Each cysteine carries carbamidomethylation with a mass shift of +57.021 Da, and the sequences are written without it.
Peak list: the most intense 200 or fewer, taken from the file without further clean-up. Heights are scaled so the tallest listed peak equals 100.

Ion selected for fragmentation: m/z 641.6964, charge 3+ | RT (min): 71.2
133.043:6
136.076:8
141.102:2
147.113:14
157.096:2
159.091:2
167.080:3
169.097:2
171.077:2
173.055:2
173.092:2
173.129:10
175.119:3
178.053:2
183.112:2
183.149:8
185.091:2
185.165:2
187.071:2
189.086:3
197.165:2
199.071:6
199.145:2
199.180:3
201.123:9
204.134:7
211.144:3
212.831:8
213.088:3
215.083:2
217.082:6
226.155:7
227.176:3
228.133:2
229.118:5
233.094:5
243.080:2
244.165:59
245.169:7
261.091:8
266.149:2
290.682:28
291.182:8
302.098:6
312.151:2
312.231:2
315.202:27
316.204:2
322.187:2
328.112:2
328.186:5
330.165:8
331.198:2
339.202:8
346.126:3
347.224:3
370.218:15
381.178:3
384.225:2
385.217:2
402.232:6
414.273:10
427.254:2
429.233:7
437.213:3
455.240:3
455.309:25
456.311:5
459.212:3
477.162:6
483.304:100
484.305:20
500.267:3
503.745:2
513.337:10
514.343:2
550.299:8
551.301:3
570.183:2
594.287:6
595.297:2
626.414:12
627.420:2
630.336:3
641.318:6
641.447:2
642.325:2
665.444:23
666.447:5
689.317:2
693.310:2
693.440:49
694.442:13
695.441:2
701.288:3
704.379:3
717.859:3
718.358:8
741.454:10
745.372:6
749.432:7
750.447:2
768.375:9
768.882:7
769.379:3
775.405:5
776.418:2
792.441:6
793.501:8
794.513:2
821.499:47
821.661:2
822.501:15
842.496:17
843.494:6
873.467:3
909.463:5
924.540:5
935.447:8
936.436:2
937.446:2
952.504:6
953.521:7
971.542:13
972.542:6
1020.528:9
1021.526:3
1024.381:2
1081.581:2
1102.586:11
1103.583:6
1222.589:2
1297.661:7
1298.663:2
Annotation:
m/z 147.113: y1 +K
m/z 244.165: y2 +P
m/z 315.202: y3 +A
m/z 414.273: y4 +V
m/z 513.337: y5 +V
m/z 741.454: y7 +DI
m/z 842.496: y8 +T
m/z 971.542: y9 +E
m/z 1102.586: y10 +M
m/z 370.218: b3 +RVN
m/z 483.304: b4 +L
m/z 290.682: b5 2+ +P
m/z 693.440: b6 +L
m/z 347.224: b6 2+
m/z 821.499: b7 +Q
m/z 1081.581: b9 +ME
m/z 1297.661: b11 +TD
m/z 226.155: y2-H2O
m/z 953.521: y9-H2O
m/z 455.309: a4
m/z 665.444: a6
m/z 793.501: a7
m/z 141.102: internal AP-CO
m/z 169.097: internal AP
m/z 183.149: internal LP-CO
m/z 189.086: internal TD-CO
m/z 199.071: internal TD-H2O
m/z 199.145: internal VV
m/z 201.123: internal DI-CO
m/z 211.144: internal LP
m/z 217.082: internal TD
m/z 228.133: internal NL
m/z 229.118: internal DI
m/z 233.094: internal ME-CO
m/z 243.080: internal ME-H2O
m/z 261.091: internal ME
m/z 328.112: internal ETD-H2O
m/z 328.186: internal DIV
m/z 330.165: internal TDI
m/z 339.202: internal PLQ
m/z 346.126: internal ETD
m/z 427.254: internal DIVV
m/z 429.233: internal TDIV
m/z 459.212: internal ETDI
m/z 477.162: internal METD
m/z 245.169: y2 iso1
m/z 291.182: b5 2+ iso1
m/z 316.204: y3 iso1
m/z 456.311: a4 iso1
m/z 484.305: b4 iso1
m/z 514.343: y5 iso1
m/z 666.447: a6 iso1
m/z 694.442: b6 iso1
m/z 695.441: b6 iso2
m/z 822.501: b7 iso1
m/z 843.494: y8 iso1
m/z 972.542: y9 iso1
m/z 1103.583: y10 iso1
m/z 1298.663: b11 iso1
Likeliest peptide: RVNLPLQMETDIVVAPK
P(correct): 0.99
Elemental formula: C85H147N23O25S
Theoretical neutral mass: 1922.0659 Da
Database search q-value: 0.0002
Protein: Uncharacterized protein (DPMN_036581, A0A9D4RNZ0)
Precursor neutral mass: 1922.067 Da

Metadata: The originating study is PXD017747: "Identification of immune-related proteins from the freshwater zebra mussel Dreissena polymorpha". In terms of species, the sample is from Dreissena polymorpha. The enzyme used for digestion was trypsin. Instrument used: Q Exactive HF.